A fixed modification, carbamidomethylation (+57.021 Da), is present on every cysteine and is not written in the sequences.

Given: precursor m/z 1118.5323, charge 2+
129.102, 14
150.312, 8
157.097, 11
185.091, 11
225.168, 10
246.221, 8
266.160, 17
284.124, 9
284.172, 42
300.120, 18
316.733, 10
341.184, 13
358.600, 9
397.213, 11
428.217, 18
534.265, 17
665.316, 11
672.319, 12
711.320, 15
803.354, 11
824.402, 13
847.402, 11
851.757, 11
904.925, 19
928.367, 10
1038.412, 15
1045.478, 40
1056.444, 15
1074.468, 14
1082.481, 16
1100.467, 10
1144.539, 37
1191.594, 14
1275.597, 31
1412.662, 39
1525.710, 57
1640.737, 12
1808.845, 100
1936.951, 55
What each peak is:
* 1808.845 = y15
* 1525.710 = y12
* 1936.951 = y16
* 284.172 = y2
* 1045.478 = y8
* 1412.662 = y11
* 1144.539 = y9
* 1275.597 = y10
* 904.925 = y15^2
* 300.120 = b3
* 428.217 = b4
* 266.160 = y2-18
* 534.265 = internal-PADLH
* 711.320 = b7
* 1191.594 = b11
* 129.102 = y1-18
* 341.184 = internal-PDK
* 824.402 = b8
* 1640.737 = y13
* 672.319 = y5
* 803.354 = y6
* 185.091 = b2
* 157.097 = a2
* 847.402 = b15^2
* 284.124 = internal-PAD
Suggested sequence: SPDKPADLHMVEIMEMQHK, probability 99%
Modifications: none | Formula: C95H154N26O30S3 | Precursor error: +0.6 ppm | Explained intensity: 80% | Bonds covered: 13 of 18 | Organism: Trichoplusia ni | Measured neutral mass: 2235.050 Da

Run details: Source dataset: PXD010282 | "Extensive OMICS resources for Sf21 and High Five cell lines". Species listed for the study: Spodoptera frugiperda and Trichoplusia ni. Sample conditions: strain: High Five; material: cells; extract: tryptic peptides, high pH reversed-phase prefractionated; method: MaxQuant Andromeda peak list, HCD FTMS. Enzymatic digestion was performed using trypsin. The peak lists were processed by MaxQuant, which moves fragments of known charge to their 1+ m/z.